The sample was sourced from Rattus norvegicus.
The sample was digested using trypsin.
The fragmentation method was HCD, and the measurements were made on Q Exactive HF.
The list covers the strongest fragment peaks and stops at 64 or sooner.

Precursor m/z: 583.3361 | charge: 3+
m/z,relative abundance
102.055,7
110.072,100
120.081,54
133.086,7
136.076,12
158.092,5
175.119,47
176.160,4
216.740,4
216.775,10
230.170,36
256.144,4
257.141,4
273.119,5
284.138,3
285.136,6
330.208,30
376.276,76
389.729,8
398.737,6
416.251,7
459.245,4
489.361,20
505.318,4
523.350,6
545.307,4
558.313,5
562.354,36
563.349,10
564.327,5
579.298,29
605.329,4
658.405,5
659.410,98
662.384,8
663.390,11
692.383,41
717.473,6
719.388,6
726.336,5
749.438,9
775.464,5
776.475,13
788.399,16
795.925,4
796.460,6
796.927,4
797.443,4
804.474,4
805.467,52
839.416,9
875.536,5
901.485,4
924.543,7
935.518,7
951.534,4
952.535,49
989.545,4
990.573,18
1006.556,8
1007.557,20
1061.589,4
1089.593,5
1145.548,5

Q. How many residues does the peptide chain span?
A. A total of 10 residues.

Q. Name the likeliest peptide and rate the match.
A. {"[TMT6plex]-FSDIIFHPWK[TMT6plex]": 0.99}

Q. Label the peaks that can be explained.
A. 110.072 [imm H], 120.081 [imm F], 230.170 [intact tag], 256.144 [int PW-CO], 257.141 [int FH-CO], 284.138 [int PW], 285.136 [int FH], 330.208 [y3++], 376.276 [y1+], 398.737 [y4++], 562.354 [y2+], 579.298 [b3+], 659.410 [y3+], 692.383 [b4+], 796.460 [y4+], 805.467 [b5+], 924.543 [a6+], 952.535 [b6+], 1089.593 [b7+]

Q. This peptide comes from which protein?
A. GRAM domain containing 1B (Gramd1b, A0ABK0LIC7), residues 552 to 561 (not unique: other genes encoding it, 1).

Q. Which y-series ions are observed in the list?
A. y1, y2, y3 and y4.